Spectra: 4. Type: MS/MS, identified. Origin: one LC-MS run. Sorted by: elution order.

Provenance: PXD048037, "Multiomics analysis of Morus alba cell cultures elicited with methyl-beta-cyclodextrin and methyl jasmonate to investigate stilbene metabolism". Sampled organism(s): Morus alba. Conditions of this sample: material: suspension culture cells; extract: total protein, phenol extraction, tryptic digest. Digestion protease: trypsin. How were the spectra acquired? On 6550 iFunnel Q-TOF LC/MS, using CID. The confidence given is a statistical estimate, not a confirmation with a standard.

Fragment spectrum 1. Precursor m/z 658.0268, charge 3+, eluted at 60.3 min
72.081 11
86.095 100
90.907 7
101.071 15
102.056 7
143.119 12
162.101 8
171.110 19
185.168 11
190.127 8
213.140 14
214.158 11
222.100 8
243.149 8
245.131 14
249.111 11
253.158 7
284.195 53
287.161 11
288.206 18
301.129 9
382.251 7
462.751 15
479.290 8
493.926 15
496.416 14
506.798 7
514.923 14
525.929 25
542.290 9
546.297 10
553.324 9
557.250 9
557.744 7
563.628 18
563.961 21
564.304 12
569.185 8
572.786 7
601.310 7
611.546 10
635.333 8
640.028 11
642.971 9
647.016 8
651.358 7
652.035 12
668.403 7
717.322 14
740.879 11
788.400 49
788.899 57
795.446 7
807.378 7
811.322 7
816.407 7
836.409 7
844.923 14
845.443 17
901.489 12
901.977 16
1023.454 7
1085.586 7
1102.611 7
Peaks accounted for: 86.095 imm L/I, 101.071 imm Q, 102.056 imm E, 143.119 a2, 171.110 b2, 284.195 b3, 288.206 y2, 553.324 y4, 563.628 y14+++, 563.961 y14+++ isotope, 788.400 y13++, 788.899 y13++ isotope, 795.446 y6, 844.923 y14++, 901.489 y15++
Candidate sequences:
#1 GLLLPHTTTDQELQHLR: high, 90%
Formula: C86H142N26O27 | Source protein: Eukaryotic translation initiation factor 6 (EIF6, W9RQ79) | Position in protein: 238-254 | Order taken from the database: G1-L2, P5-Q11, E12-L13, Q14-H15, L16-R17

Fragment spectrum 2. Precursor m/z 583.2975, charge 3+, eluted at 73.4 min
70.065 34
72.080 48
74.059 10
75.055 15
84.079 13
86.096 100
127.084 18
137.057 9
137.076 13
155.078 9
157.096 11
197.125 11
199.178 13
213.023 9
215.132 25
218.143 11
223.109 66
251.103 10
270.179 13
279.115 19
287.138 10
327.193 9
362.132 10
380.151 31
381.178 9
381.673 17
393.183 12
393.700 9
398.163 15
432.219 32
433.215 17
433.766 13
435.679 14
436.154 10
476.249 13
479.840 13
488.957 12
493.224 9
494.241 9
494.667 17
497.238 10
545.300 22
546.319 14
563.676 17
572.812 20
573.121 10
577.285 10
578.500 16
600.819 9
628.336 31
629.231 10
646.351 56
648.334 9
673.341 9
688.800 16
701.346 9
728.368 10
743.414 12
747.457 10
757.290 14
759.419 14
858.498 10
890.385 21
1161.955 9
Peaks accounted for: 70.065 imm P, 72.080 imm V, 74.059 imm T, 86.096 imm L/I, 223.109 a2, 251.103 b2, 287.138 y2-NH3, 362.132 b3-H2O, 380.151 b3, 398.163 PDGQ internal, 432.219 y4, 493.224 b4, 497.238 PDGQV internal, 545.300 y5, 577.285 p-H2O+++, 628.336 y12++, 646.351 y6, 858.498 y8, 890.385 b8
Candidate sequences:
#1 SYELPDGQVITIGAER: high, 90%
Formula: C76H122N20O27 | Order taken from the database: S1-Y2, P5-Q8, V9-I10, G13-R16

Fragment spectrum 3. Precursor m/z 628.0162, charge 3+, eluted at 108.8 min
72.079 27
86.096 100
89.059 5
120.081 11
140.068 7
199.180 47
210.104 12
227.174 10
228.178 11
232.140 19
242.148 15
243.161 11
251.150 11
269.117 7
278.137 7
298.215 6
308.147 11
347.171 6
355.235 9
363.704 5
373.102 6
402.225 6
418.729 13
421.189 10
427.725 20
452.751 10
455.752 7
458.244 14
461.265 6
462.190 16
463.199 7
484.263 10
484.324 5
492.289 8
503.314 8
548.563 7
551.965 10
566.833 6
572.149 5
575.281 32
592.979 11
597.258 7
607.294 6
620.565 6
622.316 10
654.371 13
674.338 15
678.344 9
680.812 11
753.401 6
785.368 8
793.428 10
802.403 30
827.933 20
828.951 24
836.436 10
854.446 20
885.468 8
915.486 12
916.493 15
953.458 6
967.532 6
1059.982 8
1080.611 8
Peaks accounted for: 72.079 imm V, 86.096 imm L/I, 120.081 imm F, 199.180 LL-CO internal, 227.174 LL internal, 232.140 y2, 242.148 LQ internal, 251.150 HI internal, 347.171 y3, 418.729 b8-H2O++, 427.725 b8++, 458.244 y8++, 462.190 y4, 484.263 b9++, 492.289 b5, 575.281 y5, 654.371 b12++, 674.338 y6, 753.401 b7, 785.368 y7-NH3, 802.403 y7, 828.951 y15-NH3++, 836.436 b8-H2O, 854.446 b8, 915.486 y8, 967.532 b9, 1080.611 b10
Candidate sequences:
#1 AHIAVFNTLLQVLDDGR: high, 90%
Formula: C84H136N24O25 | Source protein: Chaperone protein (L484_004713, W9RSC3) | Position in protein: 683-699 | Order taken from the database: A1-V5, F6-N7, G16-R17

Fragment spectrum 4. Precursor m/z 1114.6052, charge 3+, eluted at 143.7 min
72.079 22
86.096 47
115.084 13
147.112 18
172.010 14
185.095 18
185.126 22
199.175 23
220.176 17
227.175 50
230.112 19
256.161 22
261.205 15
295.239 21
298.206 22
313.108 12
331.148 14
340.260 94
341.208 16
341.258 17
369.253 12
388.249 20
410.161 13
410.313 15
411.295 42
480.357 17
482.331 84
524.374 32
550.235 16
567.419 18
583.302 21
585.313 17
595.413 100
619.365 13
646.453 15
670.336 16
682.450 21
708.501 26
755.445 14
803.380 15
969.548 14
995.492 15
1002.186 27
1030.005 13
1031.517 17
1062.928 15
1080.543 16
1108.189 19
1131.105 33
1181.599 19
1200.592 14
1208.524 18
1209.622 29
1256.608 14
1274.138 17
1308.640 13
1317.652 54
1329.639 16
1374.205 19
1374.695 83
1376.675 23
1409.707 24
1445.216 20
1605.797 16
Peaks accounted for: 72.079 imm V, 86.096 imm L/I, 147.112 y1, 227.175 b2, 340.260 b3, 388.249 y4, 411.295 LLLA internal, 524.374 b5, 567.419 a6, 595.413 b6, 708.501 b7, 1200.592 y22-H2O++, 1209.622 y22++, 1274.138 y23++, 1308.640 y24-H2O++, 1317.652 y24++, 1374.205 y25++, 1376.675 y12, 1409.707 y26++, 1445.216 y27++
Candidate sequences:
#1 ILLLAALSEGTTVLDNLLDSEDIHYMLGALK: high, 90%
Formula: C150H249N35O48S | Source protein: 3-phosphoshikimate 1-carboxyvinyltransferase (L484_025581, W9RXC5) | Position in protein: 110-140 | Order taken from the database: G10-D19, S20-L27, G28-L30